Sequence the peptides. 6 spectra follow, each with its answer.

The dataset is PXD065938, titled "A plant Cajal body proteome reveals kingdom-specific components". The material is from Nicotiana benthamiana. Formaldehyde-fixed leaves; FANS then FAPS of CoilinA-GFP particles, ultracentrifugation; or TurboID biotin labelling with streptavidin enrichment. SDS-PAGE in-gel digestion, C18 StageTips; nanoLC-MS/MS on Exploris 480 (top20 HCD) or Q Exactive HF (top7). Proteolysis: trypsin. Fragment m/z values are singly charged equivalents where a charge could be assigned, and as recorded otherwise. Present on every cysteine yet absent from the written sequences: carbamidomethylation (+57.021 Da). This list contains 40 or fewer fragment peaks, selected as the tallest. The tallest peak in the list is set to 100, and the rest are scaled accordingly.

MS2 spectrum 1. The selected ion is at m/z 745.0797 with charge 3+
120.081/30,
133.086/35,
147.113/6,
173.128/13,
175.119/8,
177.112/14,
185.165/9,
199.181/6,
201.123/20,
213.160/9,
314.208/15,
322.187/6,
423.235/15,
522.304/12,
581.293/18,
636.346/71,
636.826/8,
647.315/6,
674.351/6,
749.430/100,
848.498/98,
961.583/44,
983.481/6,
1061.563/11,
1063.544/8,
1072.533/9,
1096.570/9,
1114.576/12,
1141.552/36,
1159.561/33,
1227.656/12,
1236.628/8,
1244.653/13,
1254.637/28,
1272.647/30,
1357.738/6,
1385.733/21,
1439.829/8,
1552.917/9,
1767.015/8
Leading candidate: TGPPDIKDTFSLLVLNVTFR [0.99]
Modifications: none; Precursor mass error: +0.8 ppm; Residues whose order the peaks leave open: T1-I6, K7-F10
Labelled peaks: 175.12 is y1; 322.19 is y2; 423.24 is y3; 522.30 is y4; 636.35 is y5; 749.43 is y6; 848.50 is y7; 961.58 is y8; 581.29 is b6; 1072.53 is b10; 1159.56 is b11; 1272.65 is b12; 636.83 is b12++; 1385.73 is b13; 1141.55 is b11-H2O; 1254.64 is b12-H2O; 1244.65 is a12; 1357.74 is a13; 173.13 is internal-SL-CO; 185.17 is internal-LV-CO; 201.12 is internal-SL; 213.16 is internal-LV; 314.21 is internal-SLL; 120.08 is imm. F

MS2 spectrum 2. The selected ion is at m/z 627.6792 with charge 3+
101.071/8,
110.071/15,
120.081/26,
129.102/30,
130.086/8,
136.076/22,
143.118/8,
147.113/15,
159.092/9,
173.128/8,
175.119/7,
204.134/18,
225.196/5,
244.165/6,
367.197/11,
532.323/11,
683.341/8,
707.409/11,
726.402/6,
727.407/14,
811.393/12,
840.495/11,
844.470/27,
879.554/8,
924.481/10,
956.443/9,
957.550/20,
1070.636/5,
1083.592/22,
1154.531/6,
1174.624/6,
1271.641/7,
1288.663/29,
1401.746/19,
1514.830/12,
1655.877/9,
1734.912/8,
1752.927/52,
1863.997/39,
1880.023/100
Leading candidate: KPDDNLQILHNILYGK [0.99]
Modifications: none; Precursor mass error: +0.1 ppm; Residues whose order the peaks leave open: D3-L6
Labelled peaks: 147.11 is y1; 204.13 is y2; 367.20 is y3; 707.41 is y6; 844.47 is y7; 957.55 is y8; 1070.64 is y9; 1655.88 is y14; 1752.93 is y15; 683.34 is b6; 811.39 is b7; 924.48 is b8; 1174.62 is b10; 1288.66 is b11; 1401.75 is b12; 1514.83 is b13; 1734.91 is b15; 129.10 is y1-H2O; 130.09 is y1-NH3; 1271.64 is b11-NH3; 101.07 is imm. Q; 110.07 is imm. H; 136.08 is imm. Y

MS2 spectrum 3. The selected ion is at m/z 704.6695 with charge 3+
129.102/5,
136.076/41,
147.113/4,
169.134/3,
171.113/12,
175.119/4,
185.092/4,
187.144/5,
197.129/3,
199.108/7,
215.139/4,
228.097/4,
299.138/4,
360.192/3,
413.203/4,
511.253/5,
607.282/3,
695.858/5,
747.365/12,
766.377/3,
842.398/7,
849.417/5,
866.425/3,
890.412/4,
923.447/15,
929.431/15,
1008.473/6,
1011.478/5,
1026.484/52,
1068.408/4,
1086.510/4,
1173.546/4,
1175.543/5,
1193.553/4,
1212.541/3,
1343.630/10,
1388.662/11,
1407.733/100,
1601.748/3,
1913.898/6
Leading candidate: TPPTNPSIDYPSGESDHVAK [0.90]
Modifications: none; Precursor mass error: +2.8 ppm; Residues whose order the peaks leave open: T1-P2, P3-N5, P6-D9, G13-A19
Labelled peaks: 147.11 is y1; 842.40 is y8; 929.43 is y9; 1026.48 is y10; 1601.75 is y15; 1913.90 is y18; 199.11 is b2; 511.25 is b5; 923.45 is b9; 1086.51 is b10; 129.10 is y1-H2O; 1008.47 is y10-H2O; 171.11 is a2; 185.09 is internal-PS; 413.20 is internal-PSID; 136.08 is imm. Y

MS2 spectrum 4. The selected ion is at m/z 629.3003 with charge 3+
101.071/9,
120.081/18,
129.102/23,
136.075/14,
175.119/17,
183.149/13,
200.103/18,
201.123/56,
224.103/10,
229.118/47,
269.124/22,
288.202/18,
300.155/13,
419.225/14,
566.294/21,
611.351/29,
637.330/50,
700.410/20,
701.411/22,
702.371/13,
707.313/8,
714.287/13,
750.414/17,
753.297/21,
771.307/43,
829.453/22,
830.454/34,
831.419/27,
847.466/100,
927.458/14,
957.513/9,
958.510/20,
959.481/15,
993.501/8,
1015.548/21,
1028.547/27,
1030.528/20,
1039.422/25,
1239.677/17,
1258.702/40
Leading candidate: SPGGM[Oxidation]GGPGGPGNPLAFGQSK [0.90]
Modifications: oxidation on M5; Precursor mass error: +0.1 ppm; Residues whose order the peaks leave open: S1-G9, P11-N13, G18-K21
Labelled peaks: 419.23 is y4; 566.29 is y5; 637.33 is y6; 750.41 is y7; 847.47 is y8; 714.29 is b9; 771.31 is b10; 1039.42 is b13; 129.10 is y1-H2O; 829.45 is y8-H2O; 224.10 is b3-H2O; 707.31 is b10-CH4SO; 753.30 is b10-H2O; 269.12 is internal-PGN; 101.07 is imm. Q; 120.08 is imm. F

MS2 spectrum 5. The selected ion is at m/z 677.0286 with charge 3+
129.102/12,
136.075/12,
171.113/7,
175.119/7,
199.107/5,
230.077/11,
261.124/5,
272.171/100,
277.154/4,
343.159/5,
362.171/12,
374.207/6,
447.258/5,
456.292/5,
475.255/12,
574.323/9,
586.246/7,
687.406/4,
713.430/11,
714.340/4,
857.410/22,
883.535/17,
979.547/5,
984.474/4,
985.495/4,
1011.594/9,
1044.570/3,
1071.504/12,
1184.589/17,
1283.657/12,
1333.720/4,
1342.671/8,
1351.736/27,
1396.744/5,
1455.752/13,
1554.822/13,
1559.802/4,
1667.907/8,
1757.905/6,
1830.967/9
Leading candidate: TPYLVLSGNVKPGQTSDPR [0.99]
Modifications: none; Precursor mass error: -0.0 ppm; Residues whose order the peaks leave open: T1-P2, S7-V10, P12-D17
Labelled peaks: 175.12 is y1; 272.17 is y2; 857.41 is y8; 1342.67 is y13; 1455.75 is y14; 1554.82 is y15; 1667.91 is y16; 1830.97 is y17; 199.11 is b2; 362.17 is b3; 475.26 is b4; 574.32 is b5; 687.41 is b6; 1044.57 is b10; 1757.91 is b17; 171.11 is a2; 447.26 is a4; 261.12 is internal-PY; 277.15 is internal-YL; 374.21 is internal-PYL; 586.25 is internal-PGQTSD; 136.08 is imm. Y

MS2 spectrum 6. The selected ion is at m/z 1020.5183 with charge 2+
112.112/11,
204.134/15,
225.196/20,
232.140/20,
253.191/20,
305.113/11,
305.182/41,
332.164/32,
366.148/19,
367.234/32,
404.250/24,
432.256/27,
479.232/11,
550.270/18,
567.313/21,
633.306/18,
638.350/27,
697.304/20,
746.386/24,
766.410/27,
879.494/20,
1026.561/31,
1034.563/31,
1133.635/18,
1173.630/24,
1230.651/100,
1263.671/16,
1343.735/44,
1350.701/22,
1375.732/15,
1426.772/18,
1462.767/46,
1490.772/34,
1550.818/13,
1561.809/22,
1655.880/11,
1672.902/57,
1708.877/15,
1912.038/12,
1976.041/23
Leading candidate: LAM[Oxidation]FAM[Oxidation]LGFFIQAYVTGK [0.99]
Modifications: oxidation on M3 and oxidation on M6; Precursor mass error: -2.0 ppm; Residues whose order the peaks leave open: L1-M3, G17-K18
Labelled peaks: 204.13 is y2; 305.18 is y3; 404.25 is y4; 567.31 is y5; 638.35 is y6; 766.41 is y7; 879.49 is y8; 1026.56 is y9; 1173.63 is y10; 1230.65 is y11; 1343.74 is y12; 1490.77 is y13; 1561.81 is y14; 1708.88 is y15; 332.16 is b3; 479.23 is b4; 550.27 is b5; 697.30 is b6; 1426.77 is y13-CH4SO; 633.31 is b6-CH4SO; 746.39 is b7-CH4SO; 366.15 is internal-AM[Oxidation]F